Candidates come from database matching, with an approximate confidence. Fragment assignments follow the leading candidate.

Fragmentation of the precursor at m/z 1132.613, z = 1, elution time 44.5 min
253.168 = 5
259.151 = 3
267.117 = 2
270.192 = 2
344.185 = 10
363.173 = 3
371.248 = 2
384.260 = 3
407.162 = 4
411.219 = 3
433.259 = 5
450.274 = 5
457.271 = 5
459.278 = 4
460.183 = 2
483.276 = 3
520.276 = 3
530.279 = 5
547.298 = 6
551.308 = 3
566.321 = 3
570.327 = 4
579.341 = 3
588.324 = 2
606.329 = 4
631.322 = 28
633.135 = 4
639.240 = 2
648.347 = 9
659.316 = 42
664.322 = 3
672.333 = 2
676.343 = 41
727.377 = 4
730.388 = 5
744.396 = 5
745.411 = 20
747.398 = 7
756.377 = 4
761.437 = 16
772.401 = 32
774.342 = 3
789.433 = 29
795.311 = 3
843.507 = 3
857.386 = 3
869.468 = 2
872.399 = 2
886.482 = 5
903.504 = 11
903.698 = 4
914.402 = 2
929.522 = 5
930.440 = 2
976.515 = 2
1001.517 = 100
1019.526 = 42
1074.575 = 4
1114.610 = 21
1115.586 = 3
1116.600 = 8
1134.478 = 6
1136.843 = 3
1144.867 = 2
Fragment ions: 270.192: b2, 344.185: y3, 407.162: internal YNE, 433.259: b3, 457.271: y4, 530.279: b4-17, 547.298: b4, 648.347: a5, 659.316: b5-17, 676.343: b5, 761.437: a6, 772.401: b6-17, 789.433: b6, 869.468: b7-17, 886.482: b7, 976.515: y8, 1001.517: b8, 1114.610: prec-18, 1115.586: prec-17
Match: RIYNEIPDI (very high)
PTMs: none | Formula: C51H81N13O16 | Calculated mass: 1131.5924 Da | Cleavages seen: 8 of 8 | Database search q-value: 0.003 | Species: Homo sapiens

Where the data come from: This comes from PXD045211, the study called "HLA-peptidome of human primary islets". The sample comes from Homo sapiens. Sample details: material: pancreatic islets; clinical group: non-diabetic donor; treatment: none (untreated); extract: HLA class I-bound peptides (W6/32 immunoprecipitation). The peptides were not produced by a protease digestion step. The data come from timsTOF SCP.